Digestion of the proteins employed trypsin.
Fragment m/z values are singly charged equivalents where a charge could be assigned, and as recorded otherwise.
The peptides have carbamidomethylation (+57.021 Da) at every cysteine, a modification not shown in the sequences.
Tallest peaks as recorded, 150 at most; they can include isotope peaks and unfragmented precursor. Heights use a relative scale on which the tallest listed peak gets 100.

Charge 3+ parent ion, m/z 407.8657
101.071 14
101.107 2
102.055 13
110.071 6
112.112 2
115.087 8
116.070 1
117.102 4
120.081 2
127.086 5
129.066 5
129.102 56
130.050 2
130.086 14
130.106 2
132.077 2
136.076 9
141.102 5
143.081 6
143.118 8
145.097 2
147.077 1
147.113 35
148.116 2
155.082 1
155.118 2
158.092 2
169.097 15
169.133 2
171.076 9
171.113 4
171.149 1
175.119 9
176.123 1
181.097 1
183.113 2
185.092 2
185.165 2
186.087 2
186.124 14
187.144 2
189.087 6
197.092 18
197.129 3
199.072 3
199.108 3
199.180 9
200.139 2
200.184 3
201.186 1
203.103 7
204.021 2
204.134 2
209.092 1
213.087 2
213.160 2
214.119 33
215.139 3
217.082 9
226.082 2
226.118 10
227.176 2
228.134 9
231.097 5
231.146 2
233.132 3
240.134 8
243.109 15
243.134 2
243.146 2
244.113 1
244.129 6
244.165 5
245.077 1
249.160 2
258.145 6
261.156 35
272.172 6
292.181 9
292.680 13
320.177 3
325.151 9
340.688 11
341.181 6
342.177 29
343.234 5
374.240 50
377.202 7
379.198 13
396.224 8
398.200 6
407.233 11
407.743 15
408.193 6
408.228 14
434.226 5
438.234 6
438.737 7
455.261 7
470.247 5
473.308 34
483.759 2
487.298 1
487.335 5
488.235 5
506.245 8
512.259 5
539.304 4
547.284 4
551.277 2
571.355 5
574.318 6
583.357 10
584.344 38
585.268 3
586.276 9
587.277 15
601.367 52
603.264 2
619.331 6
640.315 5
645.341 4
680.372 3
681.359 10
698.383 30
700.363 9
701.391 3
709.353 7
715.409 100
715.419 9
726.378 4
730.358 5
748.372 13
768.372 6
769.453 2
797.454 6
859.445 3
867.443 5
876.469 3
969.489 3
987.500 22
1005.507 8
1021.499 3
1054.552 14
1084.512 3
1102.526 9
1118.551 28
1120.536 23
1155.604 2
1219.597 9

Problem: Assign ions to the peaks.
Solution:
  147.113 y1
  377.202 y3
  506.245 y4
  619.331 y5
  748.372 y6
  876.469 y7
  438.737 y7^2
  1005.507 y8
  1120.536 y9
  217.082 b2
  603.264 b5
  129.102 y1-H2O
  130.086 y1-NH3
  258.145 y2-H2O
  488.235 y4-H2O
  730.358 y6-H2O
  859.445 y7-NH3
  987.500 y8-H2O
  1102.526 y9-H2O
  199.072 b2-H2O
  189.087 a2
  101.107 imm K
  102.055 imm E
  130.106 y1-H2O M+1
  148.116 y1 M+1

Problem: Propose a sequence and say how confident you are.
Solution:
1) TDEKELETEK, confident, 99%

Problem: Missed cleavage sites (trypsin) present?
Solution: 1, namely after K4.

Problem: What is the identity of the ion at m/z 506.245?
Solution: It is y4 at m/z 506.245: the last 4 residues (ETEK), charge 1+.

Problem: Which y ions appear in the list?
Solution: y1, y3, y4, y5, y6, y7, y8 and y9.

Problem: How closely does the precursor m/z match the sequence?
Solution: Using the theoretical m/z of 407.8664, one obtains an error of -1.6 ppm.